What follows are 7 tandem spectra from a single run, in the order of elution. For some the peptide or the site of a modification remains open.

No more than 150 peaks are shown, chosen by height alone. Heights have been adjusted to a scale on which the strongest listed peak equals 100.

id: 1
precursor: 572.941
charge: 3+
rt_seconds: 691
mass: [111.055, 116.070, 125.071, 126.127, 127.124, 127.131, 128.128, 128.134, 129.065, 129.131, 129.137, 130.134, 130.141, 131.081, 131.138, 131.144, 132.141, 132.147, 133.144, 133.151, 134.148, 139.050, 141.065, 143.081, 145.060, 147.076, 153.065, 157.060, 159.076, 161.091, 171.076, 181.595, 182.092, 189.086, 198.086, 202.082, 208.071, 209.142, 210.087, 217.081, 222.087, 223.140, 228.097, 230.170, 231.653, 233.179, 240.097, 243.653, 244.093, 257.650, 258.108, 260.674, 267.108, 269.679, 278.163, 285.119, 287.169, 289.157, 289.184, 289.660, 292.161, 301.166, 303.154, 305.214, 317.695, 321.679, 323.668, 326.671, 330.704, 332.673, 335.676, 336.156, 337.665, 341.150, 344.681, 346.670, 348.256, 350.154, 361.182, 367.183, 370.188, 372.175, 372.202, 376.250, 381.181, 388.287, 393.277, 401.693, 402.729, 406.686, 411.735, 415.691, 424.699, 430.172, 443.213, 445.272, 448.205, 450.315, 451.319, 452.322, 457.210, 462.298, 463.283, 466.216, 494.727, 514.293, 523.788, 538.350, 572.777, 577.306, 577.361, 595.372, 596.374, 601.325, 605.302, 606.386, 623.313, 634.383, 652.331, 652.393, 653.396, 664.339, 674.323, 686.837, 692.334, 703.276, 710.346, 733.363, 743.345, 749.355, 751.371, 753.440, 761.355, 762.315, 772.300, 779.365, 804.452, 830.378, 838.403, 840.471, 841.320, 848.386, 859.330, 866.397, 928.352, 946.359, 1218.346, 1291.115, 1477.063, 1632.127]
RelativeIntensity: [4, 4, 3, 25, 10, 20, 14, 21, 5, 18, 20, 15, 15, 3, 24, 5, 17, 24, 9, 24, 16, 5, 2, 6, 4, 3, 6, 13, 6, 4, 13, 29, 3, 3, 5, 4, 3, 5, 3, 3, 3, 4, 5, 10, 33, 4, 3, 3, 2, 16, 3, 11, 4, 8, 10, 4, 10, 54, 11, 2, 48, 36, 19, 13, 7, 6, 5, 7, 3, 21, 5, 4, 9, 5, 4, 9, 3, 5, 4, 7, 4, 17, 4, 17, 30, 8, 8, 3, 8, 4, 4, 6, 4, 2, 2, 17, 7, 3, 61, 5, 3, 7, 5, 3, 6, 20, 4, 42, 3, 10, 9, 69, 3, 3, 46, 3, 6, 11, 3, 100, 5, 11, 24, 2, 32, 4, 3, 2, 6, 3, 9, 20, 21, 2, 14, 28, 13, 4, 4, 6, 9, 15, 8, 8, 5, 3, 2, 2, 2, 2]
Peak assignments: 451.319: y1, 538.350: y2, 269.679: y2 2+, 595.372: y3, 652.393: y4, 753.440: y5, 840.471: y6, 376.250: b1, 703.276: b3, 260.674: y2-H2O 2+, 577.361: y3-H2O, 289.184: y3-H2O 2+, 634.383: y4-H2O, 317.695: y4-H2O 2+, 411.735: y6-H2O 2+, 445.272: b2-H3PO4, 605.302: b3-H3PO4, 692.334: b4-H3PO4, 772.300: b4-H2O, 779.365: b5-H3PO4, 859.330: b5-H2O, 866.397: b6-H3PO4, 946.359: b6-H2O, 348.256: a1, 131.081: int(TG-CO), 141.065: int(TG-H2O), 145.060: int(GS), 159.076: int(TG), 161.091: int(ST-CO), 171.076: int(ST-H2O), 189.086: int(ST), 202.082: int(GGS), 305.214: tag ion, 126.127: tag reporter, 127.124: tag reporter, 127.131: tag reporter, 128.128: tag reporter, 128.134: tag reporter, 129.131: tag reporter, 129.137: tag reporter, 130.134: tag reporter, 130.141: tag reporter, 131.138: tag reporter, 131.144: tag reporter, 132.141: tag reporter, 132.147: tag reporter, 133.144: tag reporter, 133.151: tag reporter, 134.148: tag reporter, 452.322: y1 isotope, 596.374: y3 isotope, 653.396: y4 isotope
Ranked matches:
* (tmtpro)-AS(ph)C(cam)SSSTGGSK(tmtpro): 0.90
* (tmtpro)-ASC(cam)S(ph)SSTGGSK(tmtpro): 0.05
The peaks do not settle the modification site.
Monoisotopic mass: 1715.8047 Da
Source protein: Glycogen [starch] synthase, muscle (Gys1, Q9Z1E4)

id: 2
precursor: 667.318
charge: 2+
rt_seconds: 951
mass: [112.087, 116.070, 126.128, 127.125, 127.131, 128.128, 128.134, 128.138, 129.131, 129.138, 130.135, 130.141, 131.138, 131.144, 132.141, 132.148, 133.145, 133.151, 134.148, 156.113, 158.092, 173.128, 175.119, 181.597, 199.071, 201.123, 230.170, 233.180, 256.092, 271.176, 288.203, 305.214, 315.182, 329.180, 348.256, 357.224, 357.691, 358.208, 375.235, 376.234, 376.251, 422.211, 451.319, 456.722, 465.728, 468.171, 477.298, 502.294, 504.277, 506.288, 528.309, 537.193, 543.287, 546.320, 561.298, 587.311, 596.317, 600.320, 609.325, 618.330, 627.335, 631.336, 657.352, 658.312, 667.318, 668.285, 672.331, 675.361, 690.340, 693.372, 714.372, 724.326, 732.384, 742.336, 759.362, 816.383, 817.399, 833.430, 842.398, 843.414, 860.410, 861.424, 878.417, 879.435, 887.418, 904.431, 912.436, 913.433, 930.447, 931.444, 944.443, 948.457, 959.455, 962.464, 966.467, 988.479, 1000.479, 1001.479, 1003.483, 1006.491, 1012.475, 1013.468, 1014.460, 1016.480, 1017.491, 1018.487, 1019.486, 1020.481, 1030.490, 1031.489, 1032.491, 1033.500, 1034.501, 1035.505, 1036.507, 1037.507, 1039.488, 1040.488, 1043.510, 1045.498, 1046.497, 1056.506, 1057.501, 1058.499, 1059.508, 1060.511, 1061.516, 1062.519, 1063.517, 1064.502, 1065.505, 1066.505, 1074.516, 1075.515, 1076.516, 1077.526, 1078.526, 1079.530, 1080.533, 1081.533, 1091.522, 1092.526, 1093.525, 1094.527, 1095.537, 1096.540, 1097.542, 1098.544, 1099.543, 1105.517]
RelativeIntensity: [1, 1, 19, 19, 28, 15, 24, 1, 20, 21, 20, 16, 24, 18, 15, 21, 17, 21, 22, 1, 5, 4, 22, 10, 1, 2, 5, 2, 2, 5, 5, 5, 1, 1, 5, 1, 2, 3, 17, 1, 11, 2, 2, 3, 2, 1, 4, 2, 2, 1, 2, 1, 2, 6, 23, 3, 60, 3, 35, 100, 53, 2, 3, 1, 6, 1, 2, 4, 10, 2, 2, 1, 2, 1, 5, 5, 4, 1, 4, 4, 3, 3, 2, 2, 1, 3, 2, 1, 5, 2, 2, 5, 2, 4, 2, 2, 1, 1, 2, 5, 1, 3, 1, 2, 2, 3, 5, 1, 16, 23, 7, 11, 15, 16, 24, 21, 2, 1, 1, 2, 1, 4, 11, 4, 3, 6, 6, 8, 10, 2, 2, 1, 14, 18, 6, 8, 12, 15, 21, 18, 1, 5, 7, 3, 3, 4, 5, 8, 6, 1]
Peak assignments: 175.119: y1, 288.203: y2, 375.235: y3, 504.277: y4, 561.298: y5, 690.340: y6, 376.251: b1, 477.298: b2, 158.092: y1-NH3, 271.176: y2-NH3, 357.224: y3-H2O, 358.208: y3-NH3, 543.287: y5-H2O, 672.331: y6-H2O, 759.362: y7-H3PO4, 860.410: y8-H3PO4, 546.320: b3-H3PO4, 675.361: b4-H3PO4, 732.384: b5-H3PO4, 861.424: b6-H3PO4, 948.457: b7-H3PO4, 348.256: a1, 618.330: precursor-H3PO4 2+, 658.312: precursor-H2O 2+, 667.318: precursor 2+, 112.087: Imm-R-NH3, 305.214: tag ion, 126.128: tag reporter, 127.125: tag reporter, 127.131: tag reporter, 128.128: tag reporter, 128.134: tag reporter, 128.138: tag reporter, 129.131: tag reporter, 129.138: tag reporter, 130.135: tag reporter, 130.141: tag reporter, 131.138: tag reporter, 131.144: tag reporter, 132.141: tag reporter, 132.148: tag reporter, 133.145: tag reporter, 133.151: tag reporter, 134.148: tag reporter, 376.234: y3 isotope
Ranked matches:
* (tmtpro)-ATS(ph)EGESLR: 0.99
Monoisotopic mass: 1332.6247 Da
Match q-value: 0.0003
Source protein: Striated muscle-specific serine/threonine-protein kinase (Speg, Q62407)

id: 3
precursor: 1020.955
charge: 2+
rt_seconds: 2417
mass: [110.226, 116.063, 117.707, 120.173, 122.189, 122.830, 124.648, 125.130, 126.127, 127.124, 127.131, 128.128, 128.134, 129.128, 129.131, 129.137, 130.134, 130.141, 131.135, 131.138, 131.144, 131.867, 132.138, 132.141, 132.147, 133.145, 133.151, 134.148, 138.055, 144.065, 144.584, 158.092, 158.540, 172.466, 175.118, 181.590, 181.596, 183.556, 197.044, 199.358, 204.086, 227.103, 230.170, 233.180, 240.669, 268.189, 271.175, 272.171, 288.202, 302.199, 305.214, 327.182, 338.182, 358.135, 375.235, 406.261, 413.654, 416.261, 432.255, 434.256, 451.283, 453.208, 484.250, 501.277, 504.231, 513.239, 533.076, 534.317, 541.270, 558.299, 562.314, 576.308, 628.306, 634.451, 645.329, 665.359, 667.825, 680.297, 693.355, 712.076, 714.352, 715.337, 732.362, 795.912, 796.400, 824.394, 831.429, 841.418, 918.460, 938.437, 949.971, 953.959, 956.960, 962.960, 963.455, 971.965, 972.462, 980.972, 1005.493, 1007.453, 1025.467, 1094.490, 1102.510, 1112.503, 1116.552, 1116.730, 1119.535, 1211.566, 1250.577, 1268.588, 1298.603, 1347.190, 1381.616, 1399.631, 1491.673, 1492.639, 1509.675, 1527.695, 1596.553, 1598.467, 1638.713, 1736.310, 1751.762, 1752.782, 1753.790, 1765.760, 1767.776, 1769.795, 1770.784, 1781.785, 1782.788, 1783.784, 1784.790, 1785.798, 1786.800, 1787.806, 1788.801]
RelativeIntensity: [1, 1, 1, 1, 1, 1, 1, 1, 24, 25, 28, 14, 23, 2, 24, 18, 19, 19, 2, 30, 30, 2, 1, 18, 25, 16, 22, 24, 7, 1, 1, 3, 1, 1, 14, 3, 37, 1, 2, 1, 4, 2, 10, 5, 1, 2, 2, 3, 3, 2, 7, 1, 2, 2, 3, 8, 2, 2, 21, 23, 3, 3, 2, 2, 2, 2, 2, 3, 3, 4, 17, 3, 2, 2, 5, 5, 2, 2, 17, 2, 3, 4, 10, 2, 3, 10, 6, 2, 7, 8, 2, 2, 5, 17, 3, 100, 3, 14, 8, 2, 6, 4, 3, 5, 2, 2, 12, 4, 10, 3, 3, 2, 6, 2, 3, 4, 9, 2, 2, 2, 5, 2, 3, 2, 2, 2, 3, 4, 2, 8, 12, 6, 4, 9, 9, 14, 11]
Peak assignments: 175.118: y1, 288.202: y2, 375.235: y3, 432.255: y4, 434.256: b1, 562.314: b2, 693.355: b3, 824.394: b4, 938.437: b5, 1025.467: b6, 1112.503: b7, 1211.566: b8, 1298.603: b9, 158.092: y1-NH3, 271.175: y2-NH3, 501.277: y5-H3PO4, 558.299: y6-H3PO4, 645.329: y7-H3PO4, 732.362: y8-H3PO4, 831.429: y9-H3PO4, 918.460: y10-H3PO4, 1005.493: y11-H3PO4, 1119.535: y12-H3PO4, 1250.577: y13-H3PO4, 1381.616: y14-H3PO4, 1509.675: y15-H3PO4, 1007.453: b6-H2O, 1094.490: b7-H2O, 406.261: a1, 534.317: a2, 665.359: a3, 796.400: a4, 971.965: precursor-H3PO4 2+, 305.214: tag ion, 126.127: tag reporter, 127.124: tag reporter, 127.131: tag reporter, 128.128: tag reporter, 128.134: tag reporter, 129.128: tag reporter, 129.131: tag reporter, 129.137: tag reporter, 130.134: tag reporter, 130.141: tag reporter, 131.135: tag reporter, 131.138: tag reporter, 131.144: tag reporter, 132.138: tag reporter, 132.141: tag reporter, 132.147: tag reporter, 133.145: tag reporter, 133.151: tag reporter, 134.148: tag reporter, 972.462: precursor-H3PO4 2+ isotope
Ranked matches:
* (tmtpro)-EQMMNSSVSSGS(ph)GSLR: 0.75
* (tmtpro)-EQMMNSSVSS(ph)GSGSLR: 0.25
The peaks do not settle the modification site.
Source protein: Disks large homolog 1 (Dlg1, Q811D0)

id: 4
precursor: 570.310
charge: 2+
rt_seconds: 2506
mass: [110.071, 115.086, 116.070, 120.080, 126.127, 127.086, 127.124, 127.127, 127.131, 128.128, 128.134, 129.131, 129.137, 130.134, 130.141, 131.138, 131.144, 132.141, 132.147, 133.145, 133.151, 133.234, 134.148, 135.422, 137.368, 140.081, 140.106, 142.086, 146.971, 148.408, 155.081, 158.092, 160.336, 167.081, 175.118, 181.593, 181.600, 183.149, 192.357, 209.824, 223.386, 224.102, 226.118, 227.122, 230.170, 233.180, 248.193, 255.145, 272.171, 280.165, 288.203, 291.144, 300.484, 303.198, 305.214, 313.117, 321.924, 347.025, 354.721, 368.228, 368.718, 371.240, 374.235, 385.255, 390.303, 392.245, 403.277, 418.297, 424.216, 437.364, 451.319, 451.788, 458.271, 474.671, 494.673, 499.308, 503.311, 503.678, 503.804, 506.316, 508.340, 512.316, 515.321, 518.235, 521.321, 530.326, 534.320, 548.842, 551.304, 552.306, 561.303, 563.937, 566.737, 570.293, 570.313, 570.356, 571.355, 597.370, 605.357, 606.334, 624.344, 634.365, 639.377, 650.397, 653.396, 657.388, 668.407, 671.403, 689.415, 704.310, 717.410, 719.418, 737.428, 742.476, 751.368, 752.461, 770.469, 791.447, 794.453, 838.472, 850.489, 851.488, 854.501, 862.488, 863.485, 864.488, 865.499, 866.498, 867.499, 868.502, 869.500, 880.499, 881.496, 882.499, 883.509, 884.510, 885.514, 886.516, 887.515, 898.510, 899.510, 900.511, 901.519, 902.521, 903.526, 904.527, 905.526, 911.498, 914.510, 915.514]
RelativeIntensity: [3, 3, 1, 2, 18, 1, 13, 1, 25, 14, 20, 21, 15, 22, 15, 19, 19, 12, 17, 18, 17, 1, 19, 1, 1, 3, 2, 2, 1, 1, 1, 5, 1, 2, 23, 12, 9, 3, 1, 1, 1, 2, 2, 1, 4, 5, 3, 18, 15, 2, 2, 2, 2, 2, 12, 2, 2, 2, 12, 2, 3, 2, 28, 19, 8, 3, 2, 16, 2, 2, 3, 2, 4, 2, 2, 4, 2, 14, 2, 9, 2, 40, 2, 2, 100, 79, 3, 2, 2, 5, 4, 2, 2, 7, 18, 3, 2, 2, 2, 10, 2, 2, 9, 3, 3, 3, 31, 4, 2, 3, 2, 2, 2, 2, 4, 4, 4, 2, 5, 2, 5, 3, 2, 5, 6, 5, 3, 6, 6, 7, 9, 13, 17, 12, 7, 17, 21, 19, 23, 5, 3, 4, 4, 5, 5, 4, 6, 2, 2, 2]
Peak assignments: 175.118: y1, 272.171: y2, 371.240: y3, 458.271: y4, 668.407: y6, 158.092: y1-NH3, 255.145: y2-NH3, 650.397: y6-H2O, 671.403: b4-H3PO4, 751.368: b4-H2O, 770.469: b5-H3PO4, 521.321: precursor-H3PO4 2+, 561.303: precursor-H2O 2+, 570.313: precursor 2+, 305.214: tag ion, 126.127: tag reporter, 127.124: tag reporter, 127.127: tag reporter, 127.131: tag reporter, 128.128: tag reporter, 128.134: tag reporter, 129.131: tag reporter, 129.137: tag reporter, 130.134: tag reporter, 130.141: tag reporter, 131.138: tag reporter, 131.144: tag reporter, 132.141: tag reporter, 132.147: tag reporter, 133.145: tag reporter, 133.151: tag reporter, 134.148: tag reporter
Ranked matches:
* (tmtpro)-S(ph)PLSVPR: 0.95
Monoisotopic mass: 1138.6072 Da
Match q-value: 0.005

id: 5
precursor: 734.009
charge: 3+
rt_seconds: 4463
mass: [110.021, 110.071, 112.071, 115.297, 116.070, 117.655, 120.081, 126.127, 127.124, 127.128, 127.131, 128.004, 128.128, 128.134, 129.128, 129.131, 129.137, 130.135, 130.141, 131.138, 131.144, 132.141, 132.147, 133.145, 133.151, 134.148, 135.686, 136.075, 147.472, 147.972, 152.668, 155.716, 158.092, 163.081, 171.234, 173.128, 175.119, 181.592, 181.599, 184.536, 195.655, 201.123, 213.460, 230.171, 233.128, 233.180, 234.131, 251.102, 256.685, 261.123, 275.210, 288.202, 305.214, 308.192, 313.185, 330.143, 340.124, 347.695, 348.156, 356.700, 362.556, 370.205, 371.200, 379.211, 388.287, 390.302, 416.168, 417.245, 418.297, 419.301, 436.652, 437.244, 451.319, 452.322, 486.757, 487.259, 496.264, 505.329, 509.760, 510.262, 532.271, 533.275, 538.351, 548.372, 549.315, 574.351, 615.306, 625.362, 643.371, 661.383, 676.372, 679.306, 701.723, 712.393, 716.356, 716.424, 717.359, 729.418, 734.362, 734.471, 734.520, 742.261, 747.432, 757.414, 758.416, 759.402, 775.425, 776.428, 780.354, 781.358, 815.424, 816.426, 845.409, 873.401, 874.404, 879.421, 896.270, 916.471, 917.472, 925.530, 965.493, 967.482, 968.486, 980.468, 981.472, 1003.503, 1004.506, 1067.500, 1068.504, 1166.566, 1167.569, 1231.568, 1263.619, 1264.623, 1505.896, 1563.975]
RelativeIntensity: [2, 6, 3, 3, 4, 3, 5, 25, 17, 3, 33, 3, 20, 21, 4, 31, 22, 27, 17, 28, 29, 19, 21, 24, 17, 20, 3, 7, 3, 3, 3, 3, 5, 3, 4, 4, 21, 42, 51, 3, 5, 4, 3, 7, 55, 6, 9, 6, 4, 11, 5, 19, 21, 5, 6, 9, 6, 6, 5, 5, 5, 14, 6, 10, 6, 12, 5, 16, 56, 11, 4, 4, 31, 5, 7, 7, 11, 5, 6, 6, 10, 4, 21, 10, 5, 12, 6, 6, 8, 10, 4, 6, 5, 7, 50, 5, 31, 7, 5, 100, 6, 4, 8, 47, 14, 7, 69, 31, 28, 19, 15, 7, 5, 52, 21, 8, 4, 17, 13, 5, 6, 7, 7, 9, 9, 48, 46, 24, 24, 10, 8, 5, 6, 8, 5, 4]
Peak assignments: 175.119: y1, 288.202: y2, 417.245: y3, 532.271: y4, 679.306: y5, 780.354: y6, 879.421: y7, 980.468: y8, 1067.500: y9, 418.297: b1, 505.329: b2, 873.401: b5, 158.092: y1-NH3, 615.306: y5-CH4SO, 716.356: y6-CH4SO, 815.424: y7-CH4SO, 916.471: y8-CH4SO, 1003.503: y9-CH4SO, 1166.566: y10-CH4SO, 1263.619: y11-CH4SO, 574.351: b3-H3PO4, 661.383: b4-H3PO4, 775.425: b5-H3PO4, 390.302: a1, 845.409: a5, 330.143: int(PYS-H2O), 348.156: int(PYS), 136.075: Imm-Y, 305.214: tag ion, 126.127: tag reporter, 127.124: tag reporter, 127.128: tag reporter, 127.131: tag reporter, 128.128: tag reporter, 128.134: tag reporter, 129.128: tag reporter, 129.131: tag reporter, 129.137: tag reporter, 130.135: tag reporter, 130.141: tag reporter, 131.138: tag reporter, 131.144: tag reporter, 132.141: tag reporter, 132.147: tag reporter, 133.145: tag reporter, 133.151: tag reporter, 134.148: tag reporter, 419.301: b1 isotope, 533.275: y4 isotope, 717.359: y6-CH4SO isotope, 776.428: b5-H3PO4 isotope, 781.358: y6 isotope, 816.426: y7-CH4SO isotope, 874.404: b5 isotope, 917.472: y8-CH4SO isotope, 981.472: y8 isotope, 1004.506: y9-CH4SO isotope, 1068.504: y9 isotope, 1167.569: y10-CH4SO isotope, 1264.623: y11-CH4SO isotope
Ranked matches:
* (tmtpro)-ISS(ph)SNPYSTVTM(ox)DELR: 0.70
* (tmtpro)-ISSS(ph)NPYSTVTM(ox)DELR: 0.25
The peaks do not settle the modification site.
Source protein: Alpha-actinin-2 (Actn2, Q9JI91)

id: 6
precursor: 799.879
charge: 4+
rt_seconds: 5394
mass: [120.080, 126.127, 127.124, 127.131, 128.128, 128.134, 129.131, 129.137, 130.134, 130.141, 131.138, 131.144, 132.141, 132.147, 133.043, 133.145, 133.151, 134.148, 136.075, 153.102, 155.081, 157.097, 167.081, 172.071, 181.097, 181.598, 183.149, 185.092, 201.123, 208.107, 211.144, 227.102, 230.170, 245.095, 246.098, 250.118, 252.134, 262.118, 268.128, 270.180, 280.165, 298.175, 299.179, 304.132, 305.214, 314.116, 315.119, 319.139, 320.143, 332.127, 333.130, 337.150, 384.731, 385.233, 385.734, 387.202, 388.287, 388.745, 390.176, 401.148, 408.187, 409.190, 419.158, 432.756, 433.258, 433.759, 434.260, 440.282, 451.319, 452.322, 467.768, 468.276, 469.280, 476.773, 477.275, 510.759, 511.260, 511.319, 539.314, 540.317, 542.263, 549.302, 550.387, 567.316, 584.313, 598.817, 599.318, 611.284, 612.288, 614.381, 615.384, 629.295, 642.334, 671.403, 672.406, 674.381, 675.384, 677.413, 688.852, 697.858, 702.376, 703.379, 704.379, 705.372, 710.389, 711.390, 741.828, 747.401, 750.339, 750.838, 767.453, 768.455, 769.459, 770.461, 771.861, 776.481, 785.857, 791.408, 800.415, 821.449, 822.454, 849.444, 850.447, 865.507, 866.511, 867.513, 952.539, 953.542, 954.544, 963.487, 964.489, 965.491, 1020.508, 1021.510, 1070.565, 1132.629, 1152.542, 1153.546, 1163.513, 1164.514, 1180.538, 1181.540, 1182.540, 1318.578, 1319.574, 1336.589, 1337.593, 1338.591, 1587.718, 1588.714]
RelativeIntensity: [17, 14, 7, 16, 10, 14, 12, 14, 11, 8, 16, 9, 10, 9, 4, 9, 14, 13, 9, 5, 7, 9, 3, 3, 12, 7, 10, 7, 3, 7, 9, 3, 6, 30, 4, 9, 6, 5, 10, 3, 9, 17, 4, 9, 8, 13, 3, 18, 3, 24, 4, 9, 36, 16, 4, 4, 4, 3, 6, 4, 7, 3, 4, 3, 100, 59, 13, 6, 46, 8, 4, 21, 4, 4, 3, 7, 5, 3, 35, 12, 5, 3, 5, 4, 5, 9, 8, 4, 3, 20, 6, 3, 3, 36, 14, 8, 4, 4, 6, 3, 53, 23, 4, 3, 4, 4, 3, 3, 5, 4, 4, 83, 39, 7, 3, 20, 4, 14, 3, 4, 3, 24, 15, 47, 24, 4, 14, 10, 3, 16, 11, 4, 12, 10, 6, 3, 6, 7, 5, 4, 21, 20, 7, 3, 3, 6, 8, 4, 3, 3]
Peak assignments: 451.319: y1, 614.381: y2, 671.403: y3, 768.455: y4, 384.731: y4 2+, 865.507: y5, 433.258: y5 2+, 952.539: y6, 476.773: y6 2+, 598.817: y8 2+, 642.334: y9 2+, 747.401: y11 2+, 468.276: b1, 539.314: b2, 702.376: b3, 849.444: b4, 963.487: b5, 1020.508: b6, 1180.538: b7, 467.768: y6-H2O 2+, 1132.629: y8-CH4SO, 1163.513: b7-NH3, 1336.589: b9-H3PO4, 440.282: a1, 511.319: a2, 674.381: a3, 821.449: a4, 1152.542: a7, 155.081: int(PG), 157.097: int(SP-CO), 167.081: int(SP-H2O), 172.071: int(NG), 183.149: int(PL-CO), 185.092: int(SP), 201.123: int(LS), 211.144: int(PL), 245.095: int(PM(ox)), 252.134: int(PPG), 262.118: int(FN), 280.165: int(PLS-H2O), 298.175: int(PLS), 314.116: int(SPM(ox)-H2O), 319.139: int(FNG), 332.127: int(SPM(ox)), 419.158: int(SPM(ox)S), 542.263: int(PLSPM(ox)), 567.316: int(PTAPLS), 629.295: int(PLSPM(ox)S), 120.080: Imm-F, 133.043: Imm-C(cam), 136.075: Imm-Y, 305.214: tag ion, 126.127: tag reporter, 127.124: tag reporter, 127.131: tag reporter, 128.128: tag reporter, 128.134: tag reporter, 129.131: tag reporter, 129.137: tag reporter, 130.134: tag reporter, 130.141: tag reporter, 131.138: tag reporter, 131.144: tag reporter, 132.141: tag reporter, 132.147: tag reporter, 133.145: tag reporter, 133.151: tag reporter, 134.148: tag reporter, 246.098: int(PM(ox)) isotope, 299.179: int(PLS) isotope, 315.119: int(SPM(ox)-H2O) isotope, 320.143: int(FNG) isotope, 333.130: int(SPM(ox)) isotope, 385.233: y4 2+ isotope, 385.734: y4 2+ 2nd isotope, 433.759: y5 2+ isotope, 434.260: y5 2+ 2nd isotope, 452.322: y1 isotope, 469.280: b1 isotope, 477.275: y6 2+ isotope, 540.317: b2 isotope, 599.318: y8 2+ isotope, 615.384: y2 isotope, 672.406: y3 isotope, 675.384: a3 isotope, 703.379: b3 isotope, 704.379: b3 2nd isotope, 769.459: y4 isotope, 770.461: y4 2nd isotope, 822.454: a4 isotope, 850.447: b4 isotope, 866.511: y5 isotope, 867.513: y5 2nd isotope, 953.542: y6 isotope, 954.544: y6 2nd isotope, 964.489: b5 isotope, 965.491: b5 2nd isotope, 1021.510: b6 isotope, 1153.546: a7 isotope, 1164.514: b7-NH3 isotope, 1181.540: b7 isotope, 1182.540: b7 2nd isotope, 1337.593: b9-H3PO4 isotope, 1338.591: b9-H3PO4 2nd isotope
Ranked matches:
* (tmtpro)-YAYFNGC(cam)SS(ph)PTAPLSPM(ox)SPPGYK(tmtpro): 0.75
* (tmtpro)-YAYFNGC(cam)S(ph)SPTAPLSPM(ox)SPPGYK(tmtpro): 0.15
* (tmtpro)-YAYFNGC(cam)SSPT(ph)APLSPM(ox)SPPGYK(tmtpro): 0.05
The peaks do not settle the modification site.
Source protein: Gap junction alpha-1 protein (Gja1, P23242)

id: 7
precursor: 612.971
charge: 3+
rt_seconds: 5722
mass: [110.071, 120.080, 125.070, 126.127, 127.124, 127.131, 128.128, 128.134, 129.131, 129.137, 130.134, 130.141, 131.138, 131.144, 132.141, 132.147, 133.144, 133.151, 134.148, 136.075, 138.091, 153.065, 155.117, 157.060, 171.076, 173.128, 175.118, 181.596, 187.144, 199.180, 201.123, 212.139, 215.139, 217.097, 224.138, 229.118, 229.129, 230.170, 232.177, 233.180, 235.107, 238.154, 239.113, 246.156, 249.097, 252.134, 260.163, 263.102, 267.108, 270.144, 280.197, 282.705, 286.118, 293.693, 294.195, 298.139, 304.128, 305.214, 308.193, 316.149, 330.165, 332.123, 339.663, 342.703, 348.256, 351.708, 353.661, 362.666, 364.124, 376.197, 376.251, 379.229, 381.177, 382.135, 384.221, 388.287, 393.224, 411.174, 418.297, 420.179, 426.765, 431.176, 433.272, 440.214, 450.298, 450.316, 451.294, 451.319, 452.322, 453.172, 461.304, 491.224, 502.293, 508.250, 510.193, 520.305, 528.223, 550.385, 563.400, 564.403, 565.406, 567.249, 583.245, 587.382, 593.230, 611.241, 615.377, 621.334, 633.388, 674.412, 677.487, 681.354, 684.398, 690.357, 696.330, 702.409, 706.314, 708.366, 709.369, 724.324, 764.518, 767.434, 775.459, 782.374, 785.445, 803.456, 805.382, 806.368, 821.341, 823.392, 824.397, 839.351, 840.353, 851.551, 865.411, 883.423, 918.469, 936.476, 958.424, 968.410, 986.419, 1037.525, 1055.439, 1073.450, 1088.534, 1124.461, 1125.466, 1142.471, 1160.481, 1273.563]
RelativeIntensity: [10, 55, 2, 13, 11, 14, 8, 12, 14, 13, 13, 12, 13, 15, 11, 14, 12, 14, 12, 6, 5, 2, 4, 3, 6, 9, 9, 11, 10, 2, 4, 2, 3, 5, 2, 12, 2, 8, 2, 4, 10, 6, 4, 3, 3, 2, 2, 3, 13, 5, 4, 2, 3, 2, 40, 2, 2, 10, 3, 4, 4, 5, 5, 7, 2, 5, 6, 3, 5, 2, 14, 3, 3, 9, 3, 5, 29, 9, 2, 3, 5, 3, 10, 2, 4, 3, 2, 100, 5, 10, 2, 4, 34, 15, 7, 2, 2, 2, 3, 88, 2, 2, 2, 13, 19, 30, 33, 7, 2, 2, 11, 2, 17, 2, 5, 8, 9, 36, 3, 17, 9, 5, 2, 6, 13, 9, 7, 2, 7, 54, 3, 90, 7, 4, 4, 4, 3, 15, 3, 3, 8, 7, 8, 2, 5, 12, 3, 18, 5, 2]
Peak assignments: 175.118: y1, 246.156: y2, 393.224: y3, 508.250: y4, 621.334: y5, 708.366: y6, 823.392: y7, 936.476: y8, 1037.525: y9, 376.251: b1, 433.272: b2, 229.129: y2-NH3, 376.197: y3-NH3, 491.224: y4-NH3, 690.357: y6-H2O, 805.382: y7-H2O, 806.368: y7-NH3, 918.469: y8-H2O, 502.293: b3-H3PO4, 615.377: b4-H3PO4, 702.409: b5-H3PO4, 782.374: b5-H2O, 803.456: b6-H3PO4, 883.423: b6-H2O, 348.256: a1, 298.139: int(LDS-H2O), 316.149: int(LDS), 330.165: int(TLD), 431.176: int(DSLD), 120.080: Imm-F, 305.214: tag ion, 126.127: tag reporter, 127.124: tag reporter, 127.131: tag reporter, 128.128: tag reporter, 128.134: tag reporter, 129.131: tag reporter, 129.137: tag reporter, 130.134: tag reporter, 130.141: tag reporter, 131.138: tag reporter, 131.144: tag reporter, 132.141: tag reporter, 132.147: tag reporter, 133.144: tag reporter, 133.151: tag reporter, 134.148: tag reporter, 709.369: y6 isotope, 824.397: y7 isotope
Ranked matches:
* (tmtpro)-AGS(ph)ISTLDSLDFAR: 0.99
Monoisotopic mass: 1835.8991 Da
Source protein: RAB11-binding protein RELCH (Relch, Q148V7)

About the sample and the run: The analysed material came from Mus musculus. Urea lysis, reduction/alkylation, Lys-C/trypsin digestion, TMT16plex (heart, kidney) or TMT11plex (liver) labelling with pooled reference channel, Fe-NTA phosphopeptide enrichment; nanoLC on Orbitrap Eclipse/Lumos, SPS-MS3, FAIMS. Sample details: strain: Collaborative Cross strains (mixed in multiplex); material: heart; treatment: fasted 6 hours; extract: Fe-NTA phosphopeptide enrichment; multiplexed samples: male and female mice of 58 Collaborative Cross strains plus pooled reference. Enzyme: trypsin. Note that fragmentation was by HCD.